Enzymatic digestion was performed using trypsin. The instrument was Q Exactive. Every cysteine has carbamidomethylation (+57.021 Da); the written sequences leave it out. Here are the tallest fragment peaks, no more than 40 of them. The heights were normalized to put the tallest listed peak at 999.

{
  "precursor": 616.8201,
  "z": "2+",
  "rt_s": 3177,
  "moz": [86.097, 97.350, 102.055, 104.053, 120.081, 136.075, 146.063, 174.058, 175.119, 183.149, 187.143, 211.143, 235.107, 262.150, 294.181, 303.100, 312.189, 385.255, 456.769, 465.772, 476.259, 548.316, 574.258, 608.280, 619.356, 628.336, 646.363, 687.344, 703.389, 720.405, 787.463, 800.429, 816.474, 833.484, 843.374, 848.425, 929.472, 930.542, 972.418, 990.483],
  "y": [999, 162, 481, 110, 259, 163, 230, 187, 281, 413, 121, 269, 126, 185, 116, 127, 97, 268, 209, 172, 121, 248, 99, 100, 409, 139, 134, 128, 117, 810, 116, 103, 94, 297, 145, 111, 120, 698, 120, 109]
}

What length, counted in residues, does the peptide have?
Peptide length = 10 residues.

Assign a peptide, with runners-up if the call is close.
{"(+42.01)-MEPLTAYPLR": 0.99}

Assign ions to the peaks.
175.119 is y1 +R, 385.255 is y3 +PL, 548.316 is y4 +Y, 619.356 is y5 +A, 720.405 is y6 +T, 833.484 is y7 +L, 930.542 is y8 +P, 465.772 is y8^2, 174.058 is b1 +(+42.01)-M, 303.100 is b2 +E, 456.769 is y8-H2O^2, 146.063 is a1, 183.149 is internal PL-CO, 211.143 is internal PL, 235.107 is internal AY, 294.181 is internal PLT-H2O, 312.189 is internal PLT, 86.097 is L/I immonium, 102.055 is E immonium, 104.053 is M immonium, 136.075 is Y immonium

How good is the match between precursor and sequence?
theoretical_mz=616.8208; error=-1.2 ppm.

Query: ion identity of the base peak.
That peak, m/z 86.097, is L/I immonium: the immonium ion of leucine or isoleucine.

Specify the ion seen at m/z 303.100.
The peak at m/z 303.100 belongs to b2, i.e. the first 2 residues (ME), charge 1+.

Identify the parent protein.
Glutathione peroxidase (GPX8, A0A8C0MGU0), residues 1 to 10 (shared; other genes: 1).